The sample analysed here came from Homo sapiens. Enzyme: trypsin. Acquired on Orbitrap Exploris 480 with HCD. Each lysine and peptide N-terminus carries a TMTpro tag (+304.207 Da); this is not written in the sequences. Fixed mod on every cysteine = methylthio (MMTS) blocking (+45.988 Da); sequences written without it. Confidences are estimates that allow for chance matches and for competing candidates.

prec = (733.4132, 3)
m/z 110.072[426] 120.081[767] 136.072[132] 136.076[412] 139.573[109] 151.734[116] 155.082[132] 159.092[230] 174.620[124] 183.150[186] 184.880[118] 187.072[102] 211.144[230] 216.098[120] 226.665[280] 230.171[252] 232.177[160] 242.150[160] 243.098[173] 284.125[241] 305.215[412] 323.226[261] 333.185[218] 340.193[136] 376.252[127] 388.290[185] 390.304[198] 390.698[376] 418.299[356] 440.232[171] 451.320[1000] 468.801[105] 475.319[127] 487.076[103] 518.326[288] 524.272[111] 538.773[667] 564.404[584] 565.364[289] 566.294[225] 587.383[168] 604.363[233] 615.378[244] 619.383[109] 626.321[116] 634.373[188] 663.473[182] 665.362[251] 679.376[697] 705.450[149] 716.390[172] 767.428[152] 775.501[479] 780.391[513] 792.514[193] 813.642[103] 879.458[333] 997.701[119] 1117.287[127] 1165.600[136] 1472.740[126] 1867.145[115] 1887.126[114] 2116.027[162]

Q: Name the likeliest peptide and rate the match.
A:
- GGVM(ox)DVNTALQEVLK (confidence 0.99)

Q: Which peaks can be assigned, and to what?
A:
305.215,whole tag
451.320,y(1)
518.326,b(3)
564.404,y(2)
663.473,y(3)
665.362,b(4)
716.390,b(5)-CH4SO
780.391,b(5)
792.514,y(4)
879.458,b(6)

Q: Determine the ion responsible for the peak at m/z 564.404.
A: The annotation at m/z 564.404 is y(2), which stands for the last 2 residues (LK), charge 1+.

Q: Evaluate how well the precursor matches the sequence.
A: Calculated m/z: 733.4164; error: -4.4 ppm.